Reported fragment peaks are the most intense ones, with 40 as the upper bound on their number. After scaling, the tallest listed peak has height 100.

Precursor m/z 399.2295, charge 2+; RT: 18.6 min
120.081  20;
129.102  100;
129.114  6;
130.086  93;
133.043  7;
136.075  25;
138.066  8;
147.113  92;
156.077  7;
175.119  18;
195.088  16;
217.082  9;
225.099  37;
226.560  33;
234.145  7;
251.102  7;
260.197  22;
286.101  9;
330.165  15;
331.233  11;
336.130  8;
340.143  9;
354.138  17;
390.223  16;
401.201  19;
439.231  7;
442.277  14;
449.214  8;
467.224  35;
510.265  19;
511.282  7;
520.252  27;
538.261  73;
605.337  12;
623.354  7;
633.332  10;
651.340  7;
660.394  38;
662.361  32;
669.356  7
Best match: HSELALK
P(correct): 60%
Alternatives: HSEIALK (confidence 35%)
The sequence fits with Ile and with Leu.
Identified fragments (first sequence):
129.10: y1-H2O+
130.09: y1-NH3+
147.11: y1+
217.08: int SE
225.10: b2+
260.20: y2+
330.17: int SEL
331.23: y3+
336.13: b3-H2O+
354.14: b3+
390.22: precursor-H2O++
401.20: int SELA
439.23: a4+
449.21: b4-H2O+
467.22: b4+
510.27: a5+
520.25: b5-H2O+
538.26: b5+
623.35: a6+
633.33: b6-H2O+
651.34: b6+
660.39: y6+

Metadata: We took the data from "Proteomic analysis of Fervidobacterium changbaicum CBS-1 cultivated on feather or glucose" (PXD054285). Derived from Fervidobacterium changbaicum. Digestion of the proteins employed trypsin. Mass spectrometer: Orbitrap Exploris 480.